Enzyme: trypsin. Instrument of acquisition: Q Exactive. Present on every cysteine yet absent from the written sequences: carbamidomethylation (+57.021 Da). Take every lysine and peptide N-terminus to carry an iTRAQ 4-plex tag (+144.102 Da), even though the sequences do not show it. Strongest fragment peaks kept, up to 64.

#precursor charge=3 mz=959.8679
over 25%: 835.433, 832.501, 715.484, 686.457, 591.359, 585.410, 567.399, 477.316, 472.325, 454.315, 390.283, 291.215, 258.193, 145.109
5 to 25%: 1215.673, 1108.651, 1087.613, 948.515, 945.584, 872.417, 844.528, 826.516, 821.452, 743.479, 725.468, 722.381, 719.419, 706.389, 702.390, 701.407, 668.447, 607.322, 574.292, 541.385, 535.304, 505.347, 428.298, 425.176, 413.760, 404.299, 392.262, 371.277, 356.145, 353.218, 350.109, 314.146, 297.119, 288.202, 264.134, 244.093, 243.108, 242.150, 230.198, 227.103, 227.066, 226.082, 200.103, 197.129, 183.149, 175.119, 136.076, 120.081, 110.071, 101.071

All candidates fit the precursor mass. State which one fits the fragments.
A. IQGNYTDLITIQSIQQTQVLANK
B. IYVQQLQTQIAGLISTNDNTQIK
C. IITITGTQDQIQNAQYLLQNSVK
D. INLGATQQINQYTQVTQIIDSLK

Result: C, IITITGTQDQIQNAQYLLQNSVK.

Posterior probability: 99%
Peak annotations:
291.22	y1
454.32	b3-H2O
567.40	b4-H2O
472.33	b3
591.36	y4
832.50	y6
585.41	b4
145.11	cleaved tag
258.19	b1
715.48	a6
390.28	y2
477.32	y3
686.46	b5
719.42	y5
702.39	y5-NH3
136.08	imm. Y
244.09	internal-QD
371.28	b2
945.58	y7
314.15	internal-QNA
668.45	b5-H2O
1108.65	y8
1087.61	b9
243.11	internal-QN
101.07	imm. Q
242.15	internal-QI
743.48	b6
1215.67	b10
844.53	b7
826.52	b7-H2O
725.47	b6-H2O
200.10	internal-AQ
230.20	a1
701.41	y5-H2O